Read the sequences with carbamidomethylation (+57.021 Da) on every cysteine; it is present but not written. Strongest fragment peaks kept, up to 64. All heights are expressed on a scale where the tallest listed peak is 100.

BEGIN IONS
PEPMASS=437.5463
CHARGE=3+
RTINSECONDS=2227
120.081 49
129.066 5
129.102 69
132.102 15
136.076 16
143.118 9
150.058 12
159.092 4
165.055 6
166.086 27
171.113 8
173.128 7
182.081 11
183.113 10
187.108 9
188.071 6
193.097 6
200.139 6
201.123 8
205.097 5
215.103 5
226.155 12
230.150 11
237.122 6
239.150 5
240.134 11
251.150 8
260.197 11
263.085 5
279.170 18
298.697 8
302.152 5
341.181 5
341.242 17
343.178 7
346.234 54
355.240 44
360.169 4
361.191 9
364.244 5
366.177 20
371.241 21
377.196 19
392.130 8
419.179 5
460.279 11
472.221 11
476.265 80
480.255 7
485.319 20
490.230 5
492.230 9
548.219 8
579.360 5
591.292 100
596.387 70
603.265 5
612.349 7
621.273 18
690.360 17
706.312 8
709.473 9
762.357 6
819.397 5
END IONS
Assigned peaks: 150.058 [y1 +M], 377.196 [y3 +RA], 476.265 [y4 +V], 591.292 [y5 +D], 690.360 [y6 +V], 819.397 [y7 +E], 230.150 [b2 +TK], 361.191 [b3 +M], 492.230 [b4 +M], 621.273 [b5 +E], 360.169 [y3-NH3], 343.178 [b3-H2O], 603.265 [b5-H2O], 392.130 [int MME]
ID: TKMMEVDVRAM
Reliability: 99%
Not ruled out: none found
PTMs: none; Molecular formula: C53H95N15O17S3; Explained intensity: 30%; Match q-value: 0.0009; Species: Homo sapiens; Observed mass: 1309.617 Da

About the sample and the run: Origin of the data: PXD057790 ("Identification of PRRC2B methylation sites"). Sampled organism(s): Homo sapiens. Sample conditions: strain: HEK 293T; extract: chymotrypsin digest. Enzyme used for proteolysis: chymotrypsin. Instrument used: Q Exactive. Fragmentation used: HCD.